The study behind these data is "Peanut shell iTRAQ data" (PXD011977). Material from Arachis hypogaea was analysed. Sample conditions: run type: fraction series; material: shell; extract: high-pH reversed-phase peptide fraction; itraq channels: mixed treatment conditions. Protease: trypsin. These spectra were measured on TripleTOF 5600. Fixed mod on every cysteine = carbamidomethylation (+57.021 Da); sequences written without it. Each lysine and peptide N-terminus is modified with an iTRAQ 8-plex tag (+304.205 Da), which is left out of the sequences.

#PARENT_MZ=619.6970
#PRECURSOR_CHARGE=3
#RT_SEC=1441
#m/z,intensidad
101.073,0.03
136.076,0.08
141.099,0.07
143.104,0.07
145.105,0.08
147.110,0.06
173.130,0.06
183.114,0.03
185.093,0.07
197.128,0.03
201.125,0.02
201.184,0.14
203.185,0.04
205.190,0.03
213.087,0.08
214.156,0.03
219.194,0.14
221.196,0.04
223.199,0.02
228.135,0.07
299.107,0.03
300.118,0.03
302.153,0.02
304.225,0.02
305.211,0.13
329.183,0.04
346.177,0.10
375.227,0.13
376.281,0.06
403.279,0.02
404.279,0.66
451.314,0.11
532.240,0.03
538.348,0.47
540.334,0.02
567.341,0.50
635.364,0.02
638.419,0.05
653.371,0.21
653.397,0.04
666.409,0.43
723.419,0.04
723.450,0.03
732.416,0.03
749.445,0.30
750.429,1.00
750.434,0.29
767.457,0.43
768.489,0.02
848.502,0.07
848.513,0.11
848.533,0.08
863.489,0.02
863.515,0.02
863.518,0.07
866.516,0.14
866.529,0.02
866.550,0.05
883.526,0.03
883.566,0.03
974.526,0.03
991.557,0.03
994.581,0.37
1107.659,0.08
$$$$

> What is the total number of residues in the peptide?
Residue count: 11.

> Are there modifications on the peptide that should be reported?
No.

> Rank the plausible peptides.
VYVTVQLPDSK
How sure: 0.99

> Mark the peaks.
451.314  y(1) +K
538.348  y(2) +S
653.371  y(3) +D
750.429  y(4) +P
863.515  y(5) +L
991.557  y(6) +Q
404.279  b(1) +V
567.341  b(2) +Y
666.409  b(3) +V
767.457  b(4) +T
866.529  b(5) +V
994.581  b(6) +Q
1107.659  b(7) +L
635.364  y(3)-H2O
732.416  y(4)-H2O
974.526  y(6)-NH3
749.445  b(4)-H2O
848.513  b(5)-H2O
376.281  a(1)
638.419  a(3)
213.087  int. PD
300.118  int. PDS
329.183  int. TVQ
136.076  immonium Y
305.211  tag ion

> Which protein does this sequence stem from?
Co-chaperone protein p23 (Ahy_A06g027034, A0A445CMF2), residues 16 to 26 (not unique: other genes encoding it, 1).

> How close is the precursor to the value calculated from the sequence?
Error -9.5 ppm vs. calculated m/z 619.7029.

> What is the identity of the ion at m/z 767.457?
What appears at m/z 767.457 is b(4), namely the first 4 residues (VYVT), charge 1+.